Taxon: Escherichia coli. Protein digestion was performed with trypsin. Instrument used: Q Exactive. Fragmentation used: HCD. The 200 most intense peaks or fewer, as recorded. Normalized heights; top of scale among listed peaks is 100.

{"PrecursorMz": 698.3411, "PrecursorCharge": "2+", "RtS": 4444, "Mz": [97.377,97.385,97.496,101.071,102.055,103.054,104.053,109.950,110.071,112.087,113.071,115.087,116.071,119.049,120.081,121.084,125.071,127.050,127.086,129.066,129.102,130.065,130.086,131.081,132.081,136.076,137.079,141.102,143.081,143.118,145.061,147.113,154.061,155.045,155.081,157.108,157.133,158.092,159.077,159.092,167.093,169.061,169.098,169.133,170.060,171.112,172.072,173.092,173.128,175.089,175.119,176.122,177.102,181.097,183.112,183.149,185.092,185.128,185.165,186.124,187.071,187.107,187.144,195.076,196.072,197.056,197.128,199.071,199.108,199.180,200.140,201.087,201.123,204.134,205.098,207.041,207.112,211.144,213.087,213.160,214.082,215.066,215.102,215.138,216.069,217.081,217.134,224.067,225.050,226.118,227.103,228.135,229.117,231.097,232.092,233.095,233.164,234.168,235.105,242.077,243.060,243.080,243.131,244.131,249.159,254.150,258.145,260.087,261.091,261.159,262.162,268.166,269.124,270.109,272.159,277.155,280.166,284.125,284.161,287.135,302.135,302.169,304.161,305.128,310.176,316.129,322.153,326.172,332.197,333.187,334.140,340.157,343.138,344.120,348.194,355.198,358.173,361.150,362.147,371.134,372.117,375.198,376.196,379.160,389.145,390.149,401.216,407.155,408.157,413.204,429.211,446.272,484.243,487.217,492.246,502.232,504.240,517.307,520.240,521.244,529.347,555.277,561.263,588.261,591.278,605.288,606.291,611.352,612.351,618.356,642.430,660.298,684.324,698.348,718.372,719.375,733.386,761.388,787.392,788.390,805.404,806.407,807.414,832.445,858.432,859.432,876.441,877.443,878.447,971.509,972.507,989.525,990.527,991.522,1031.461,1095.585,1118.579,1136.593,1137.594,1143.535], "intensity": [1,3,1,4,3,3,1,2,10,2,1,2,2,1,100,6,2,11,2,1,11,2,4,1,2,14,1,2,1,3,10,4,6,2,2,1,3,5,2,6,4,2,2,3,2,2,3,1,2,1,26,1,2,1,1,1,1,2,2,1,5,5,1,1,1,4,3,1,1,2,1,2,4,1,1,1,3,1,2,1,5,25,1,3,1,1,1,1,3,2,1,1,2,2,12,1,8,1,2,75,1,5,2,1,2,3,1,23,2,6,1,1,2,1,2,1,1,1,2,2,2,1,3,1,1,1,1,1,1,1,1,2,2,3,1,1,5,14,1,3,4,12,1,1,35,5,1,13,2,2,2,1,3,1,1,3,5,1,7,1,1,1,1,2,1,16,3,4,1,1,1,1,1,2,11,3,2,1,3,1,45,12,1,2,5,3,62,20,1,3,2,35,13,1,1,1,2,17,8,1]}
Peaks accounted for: y1+ +R at 175.119, y2+ +E at 304.161, y3+ +A at 375.198, y4+ +E at 504.240, y5+ +T at 605.288, y6+ +L at 718.372, y7+ +S at 805.404, y8+ +A at 876.441, y9+ +L at 989.525, y10+ +F at 1136.593, b2+ +(cam)-DS at 260.087, b3+ +F at 407.155, b4+ +L at 520.240, b5+ +A at 591.278, y1-H2O+ at 157.108, y1-NH3+ at 158.092, y2-NH3+ at 287.135, y3-NH3+ at 358.173, y4-NH3+ at 487.217, y5-NH3+ at 588.261, y7-H2O+ at 787.392, y8-H2O+ at 858.432, y9-H2O+ at 971.509, y10-H2O+ at 1118.579, b2-H2O+ at 242.077, b3-H2O+ at 389.145, b4-H2O+ at 502.232, b6-H2O+ at 660.298, a1+ at 145.061, a2+ at 232.092, a3+ at 379.160, a4+ at 492.246, int(AS-CO) at 131.081, int(LA-CO) at 157.133, int(AS) at 159.077, int(EA-CO) at 173.092, int(SL-CO) at 173.128, int(SL-H2O) at 183.112, int(LA) at 185.128, int(LT-CO) at 187.144, int(LT-H2O) at 197.128, int(EA) at 201.087, int(SL) at 201.123, int(SF-CO) at 207.112, int(TE-H2O) at 213.087, int(LT) at 215.138, int(TE) at 231.097, int(FL-CO) at 233.164, int(SF) at 235.105, int(LAS-H2O) at 254.150, int(FL) at 261.159, int(LAS) at 272.159, int(TEA-H2O) at 284.125, int(SLT-H2O) at 284.161, int(TEA) at 302.135, int(SLT) at 302.169, int(FLA) at 332.197, int(SFL) at 348.194, immonium E at 102.055, immonium R-NH3 at 112.087, immonium F at 120.081, immonium F isotope at 121.084, y1+ isotope at 176.122, a2+ isotope at 233.095, int(FL-CO) isotope at 234.168, b2-H2O+ isotope at 243.080, b2+ isotope at 261.091, int(FL) isotope at 262.162, b3-H2O+ isotope at 390.149, b3+ isotope at 408.157, b4+ isotope at 521.244, y5+ isotope at 606.291, y6+ isotope at 719.375, y7-H2O+ isotope at 788.390, y7+ isotope at 806.407, y7+ 2nd isotope at 807.414, y8-H2O+ isotope at 859.432, y8+ isotope at 877.443, y8+ 2nd isotope at 878.447, y9-H2O+ isotope at 972.507, y9+ isotope at 990.527, y9+ 2nd isotope at 991.522, y10+ isotope at 1137.594
Matches: {"(cam)-DSFLASLTEAER": "favoured"}
Neutral mass: 1394.668 Da